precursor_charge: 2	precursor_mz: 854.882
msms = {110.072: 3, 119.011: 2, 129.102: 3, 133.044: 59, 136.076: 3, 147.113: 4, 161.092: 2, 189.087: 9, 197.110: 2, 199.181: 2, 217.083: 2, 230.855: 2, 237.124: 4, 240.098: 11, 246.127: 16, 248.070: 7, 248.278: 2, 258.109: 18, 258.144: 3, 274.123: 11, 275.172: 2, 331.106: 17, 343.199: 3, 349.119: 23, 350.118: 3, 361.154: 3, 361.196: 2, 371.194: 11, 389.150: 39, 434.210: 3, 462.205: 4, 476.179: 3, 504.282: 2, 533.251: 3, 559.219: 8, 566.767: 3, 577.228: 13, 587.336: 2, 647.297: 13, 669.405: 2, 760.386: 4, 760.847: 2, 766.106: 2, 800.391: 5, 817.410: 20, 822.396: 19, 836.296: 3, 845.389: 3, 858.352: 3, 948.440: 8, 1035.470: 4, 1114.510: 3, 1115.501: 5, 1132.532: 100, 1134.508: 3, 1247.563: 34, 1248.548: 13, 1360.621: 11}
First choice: TSC(cam)IDPSMGLNEEQK [confident]
Modifications: carbamidomethylation on C3
Intensity explained: 84%
From protein: Isobutyryl-CoA dehydrogenase, mitochondrial (ACAD8, Q9UKU7)
Residues: 32-46
Fragment annotation:
- y1-H2O, 129.10
- imm. C(cam), 133.04
- y1, 147.11
- a2, 161.09
- b2, 189.09
- internal EQ-H2O, 240.10
- internal C(cam)I-CO, 246.13
- internal SC(cam), 248.07
- internal EQ, 258.11
- y2-NH3, 258.14
- internal C(cam)I, 274.12
- y2, 275.17
- b3-H2O, 331.11
- b3, 349.12
- internal SC(cam)I, 361.15
- internal C(cam)ID, 389.15
- a4, 434.21
- b4, 462.21
- internal SC(cam)ID, 476.18
- y4, 533.25
- b5-H2O, 559.22
- y10^2, 566.77
- b5, 577.23
- y5, 647.30
- y6, 760.39
- y13^2, 760.85
- y7-NH3, 800.39
- y7, 817.41
- y8, 948.44
- y9, 1035.47
- y10-H2O, 1114.51
- y10-NH3, 1115.50
- y10, 1132.53
- y11, 1247.56
- y12, 1360.62

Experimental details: The material is from Homo sapiens. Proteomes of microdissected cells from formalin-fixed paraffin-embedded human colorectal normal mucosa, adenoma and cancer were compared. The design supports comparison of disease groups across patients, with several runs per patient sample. Sample details: material: colorectal tissue, microdissected cells (FFPE); clinical group: adenoma. Ion dissociation was performed by HCD.